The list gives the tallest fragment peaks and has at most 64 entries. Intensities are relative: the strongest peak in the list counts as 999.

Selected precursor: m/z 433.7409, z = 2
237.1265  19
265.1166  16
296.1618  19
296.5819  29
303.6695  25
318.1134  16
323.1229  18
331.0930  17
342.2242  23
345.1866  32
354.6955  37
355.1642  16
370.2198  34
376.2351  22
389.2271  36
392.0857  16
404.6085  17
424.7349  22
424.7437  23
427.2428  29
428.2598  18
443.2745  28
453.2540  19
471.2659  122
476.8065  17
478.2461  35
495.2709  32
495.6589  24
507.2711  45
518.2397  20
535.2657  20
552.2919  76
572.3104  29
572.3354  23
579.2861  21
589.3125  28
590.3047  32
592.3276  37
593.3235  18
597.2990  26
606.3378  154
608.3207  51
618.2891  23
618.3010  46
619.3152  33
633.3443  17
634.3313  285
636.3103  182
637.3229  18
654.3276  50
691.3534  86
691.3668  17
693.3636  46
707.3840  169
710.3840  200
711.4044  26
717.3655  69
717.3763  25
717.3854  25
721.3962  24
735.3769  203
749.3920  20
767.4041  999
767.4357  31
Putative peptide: VGGRTYTI, probability 99%
Share of listed intensity explained: 60%; Cleavages seen: 6 of 7; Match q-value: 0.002; Protein: Amine oxidase [flavin-containing] B (Maob, Q8BW75); Residues: 39-46; Taxon: Mus musculus; Residues the ladder does not order: G3-R4
Identified fragments:
265.1166 internal-TY
342.2242 a(4)
370.2198 b(4)
424.7349 parent-H2O++
443.2745 a(5)
453.2540 b(5)-H2O
471.2659 b(5)
606.3378 a(6)
634.3313 b(6)
707.3840 a(7)
710.3840 y(6)
717.3655 b(7)-H2O
735.3769 b(7)
749.3920 y(7)-H2O
767.4041 y(7)

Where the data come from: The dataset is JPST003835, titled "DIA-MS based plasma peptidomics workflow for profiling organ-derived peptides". The sample is from Mus musculus. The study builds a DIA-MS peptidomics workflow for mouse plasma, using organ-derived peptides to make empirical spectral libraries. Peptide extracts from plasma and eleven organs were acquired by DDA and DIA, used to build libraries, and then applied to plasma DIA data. Sample conditions: material: plasma; extract: endogenous peptide extract. Sample preparation did not include digestion with a protease. The mass spectrometer used for acquisition was timsTOF HT.